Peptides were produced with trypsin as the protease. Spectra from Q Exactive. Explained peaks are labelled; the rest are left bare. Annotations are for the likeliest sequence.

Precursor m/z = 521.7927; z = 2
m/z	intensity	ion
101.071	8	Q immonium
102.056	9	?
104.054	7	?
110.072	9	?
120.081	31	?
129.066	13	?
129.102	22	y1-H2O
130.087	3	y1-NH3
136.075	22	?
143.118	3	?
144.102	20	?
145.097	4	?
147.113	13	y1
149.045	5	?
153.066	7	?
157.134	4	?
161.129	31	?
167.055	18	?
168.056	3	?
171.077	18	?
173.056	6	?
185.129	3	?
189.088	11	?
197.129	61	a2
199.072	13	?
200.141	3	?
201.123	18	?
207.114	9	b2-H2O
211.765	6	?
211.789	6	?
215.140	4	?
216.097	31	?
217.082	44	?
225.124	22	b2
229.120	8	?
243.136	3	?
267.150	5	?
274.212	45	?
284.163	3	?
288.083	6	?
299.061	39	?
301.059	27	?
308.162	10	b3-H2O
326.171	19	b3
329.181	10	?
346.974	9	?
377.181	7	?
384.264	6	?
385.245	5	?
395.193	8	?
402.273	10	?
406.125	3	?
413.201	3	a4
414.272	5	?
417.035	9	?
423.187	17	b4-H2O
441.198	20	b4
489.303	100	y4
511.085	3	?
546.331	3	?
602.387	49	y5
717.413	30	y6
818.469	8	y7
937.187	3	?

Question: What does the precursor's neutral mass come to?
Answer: 1041.571 Da, the result of (m/z minus 1.00728) times 2.

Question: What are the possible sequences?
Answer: [Gln->pyro-Glu]-QITDITQLK (confidence 0.99)

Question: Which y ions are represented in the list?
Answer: y1, y4, y5, y6 and y7.